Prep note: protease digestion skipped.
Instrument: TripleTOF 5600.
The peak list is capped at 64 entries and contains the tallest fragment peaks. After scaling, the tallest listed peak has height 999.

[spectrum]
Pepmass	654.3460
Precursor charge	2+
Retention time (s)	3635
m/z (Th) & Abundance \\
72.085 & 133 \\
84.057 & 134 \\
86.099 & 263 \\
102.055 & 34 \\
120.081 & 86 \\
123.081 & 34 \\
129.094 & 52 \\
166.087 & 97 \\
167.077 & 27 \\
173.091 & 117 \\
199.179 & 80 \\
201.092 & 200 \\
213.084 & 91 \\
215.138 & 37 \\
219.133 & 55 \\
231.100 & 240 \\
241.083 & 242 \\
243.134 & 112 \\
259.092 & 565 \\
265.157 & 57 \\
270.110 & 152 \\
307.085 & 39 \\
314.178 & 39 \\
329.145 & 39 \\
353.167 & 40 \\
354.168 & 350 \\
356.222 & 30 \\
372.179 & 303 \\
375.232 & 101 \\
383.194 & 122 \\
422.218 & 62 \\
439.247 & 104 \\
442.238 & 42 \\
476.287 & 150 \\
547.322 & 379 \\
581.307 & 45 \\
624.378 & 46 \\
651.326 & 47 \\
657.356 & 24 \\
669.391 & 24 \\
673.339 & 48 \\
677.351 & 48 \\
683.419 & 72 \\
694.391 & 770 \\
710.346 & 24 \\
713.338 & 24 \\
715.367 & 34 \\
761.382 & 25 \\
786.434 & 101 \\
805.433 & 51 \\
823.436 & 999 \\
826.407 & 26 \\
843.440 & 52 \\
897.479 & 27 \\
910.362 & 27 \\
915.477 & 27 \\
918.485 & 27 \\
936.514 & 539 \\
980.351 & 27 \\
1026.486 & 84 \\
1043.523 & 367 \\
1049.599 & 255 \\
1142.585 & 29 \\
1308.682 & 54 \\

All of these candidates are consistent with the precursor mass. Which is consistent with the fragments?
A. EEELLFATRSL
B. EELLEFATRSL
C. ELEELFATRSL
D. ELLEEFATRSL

Candidate B.

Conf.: 0.99
Fragment assignments: 86.099 is imm L/I, 102.055 is a1, 120.081 is imm F, 173.091 is AT internal, 215.138 is EL-CO internal, 219.133 is y2, 231.100 is a2, 241.083 is b2-H2O, 243.134 is EL internal, 259.092 is b2, 265.157 is y5-H2O²⁺, 354.168 is b3-H2O, 356.222 is ELL internal, 372.179 is b3, 375.232 is y3, 476.287 is y4, 547.322 is y5, 581.307 is y10-NH3²⁺, 677.351 is y6-NH3, 694.391 is y6, 761.382 is b6, 805.433 is y7-H2O, 823.436 is y7, 936.514 is y8, 1049.599 is y9